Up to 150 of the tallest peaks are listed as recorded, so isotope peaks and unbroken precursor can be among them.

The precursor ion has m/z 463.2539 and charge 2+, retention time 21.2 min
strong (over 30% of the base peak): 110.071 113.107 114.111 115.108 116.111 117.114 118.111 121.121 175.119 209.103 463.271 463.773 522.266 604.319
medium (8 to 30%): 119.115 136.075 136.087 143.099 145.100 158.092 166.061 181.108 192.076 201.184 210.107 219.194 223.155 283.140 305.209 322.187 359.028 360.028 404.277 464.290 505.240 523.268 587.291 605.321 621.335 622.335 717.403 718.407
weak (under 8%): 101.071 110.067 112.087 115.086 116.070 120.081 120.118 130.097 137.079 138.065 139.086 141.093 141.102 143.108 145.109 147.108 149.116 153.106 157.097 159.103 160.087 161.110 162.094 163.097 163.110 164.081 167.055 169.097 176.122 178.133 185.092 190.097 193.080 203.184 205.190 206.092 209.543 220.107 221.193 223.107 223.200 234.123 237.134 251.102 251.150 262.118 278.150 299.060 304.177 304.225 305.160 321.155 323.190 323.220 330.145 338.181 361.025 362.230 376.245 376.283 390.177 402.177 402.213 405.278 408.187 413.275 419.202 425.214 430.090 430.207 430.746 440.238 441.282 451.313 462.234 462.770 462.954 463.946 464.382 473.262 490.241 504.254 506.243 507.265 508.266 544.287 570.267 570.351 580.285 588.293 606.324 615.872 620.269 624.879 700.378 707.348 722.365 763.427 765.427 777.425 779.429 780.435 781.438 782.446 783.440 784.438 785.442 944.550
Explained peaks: 110.071 -> imm H | 112.087 -> imm R-NH3 | 113.107 -> reporter ion | 114.111 -> reporter ion | 115.108 -> reporter ion | 116.111 -> reporter ion | 117.114 -> reporter ion | 118.111 -> reporter ion | 119.115 -> reporter ion | 120.118 -> reporter ion | 121.121 -> reporter ion | 141.102 -> PA-CO internal | 158.092 -> y1-NH3+ | 169.097 -> PA internal | 175.119 -> y1+ | 176.122 -> y1+ 13C | 181.108 -> a2+ | 209.103 -> b2+ | 210.107 -> b2+ 13C | 223.155 -> HL-CO internal | 234.123 -> NF-CO internal | 251.150 -> HL internal | 262.118 -> NF internal | 283.140 -> PAN internal | 304.177 -> b3-H2O+ | 305.160 -> y2-NH3+ | 322.187 -> b3+ | 323.190 -> b3+ 13C | 419.202 -> y3-NH3+ | 430.207 -> PANF internal | 490.241 -> y4-NH3+ | 507.265 -> y4+ | 508.266 -> y4+ 13C | 587.291 -> b6-NH3+ | 588.293 -> b6-NH3+ 13C | 604.319 -> b6+ | 605.321 -> b6+ 13C | 606.324 -> b6+ 13C2 | 700.378 -> y6-NH3+ | 717.403 -> y6+ | 718.407 -> y6+ 13C
Candidate sequences: {"AHLPANFR": "95%"}
PTMs: none; Chemical formula: C42H64N14O10; Error: +0.3 ppm; Share of listed intensity explained: 54%; Cleavages seen: 5 of 7; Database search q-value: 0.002; Observed mass: 924.493 Da

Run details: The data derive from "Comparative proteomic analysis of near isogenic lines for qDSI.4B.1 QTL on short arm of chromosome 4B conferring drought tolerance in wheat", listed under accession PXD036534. The sample analysed here came from Triticum aestivum. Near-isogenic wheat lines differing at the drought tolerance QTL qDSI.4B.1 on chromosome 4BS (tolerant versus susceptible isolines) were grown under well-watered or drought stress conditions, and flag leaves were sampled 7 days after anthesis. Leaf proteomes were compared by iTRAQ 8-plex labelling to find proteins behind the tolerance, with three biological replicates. Sample conditions: strain: near-isogenic line pair qDSI.4B.1-8; material: flag leaf; time: 7 days after anthesis; fraction: 8. The digest was prepared with trypsin. Note that the instrument was Q Exactive HF.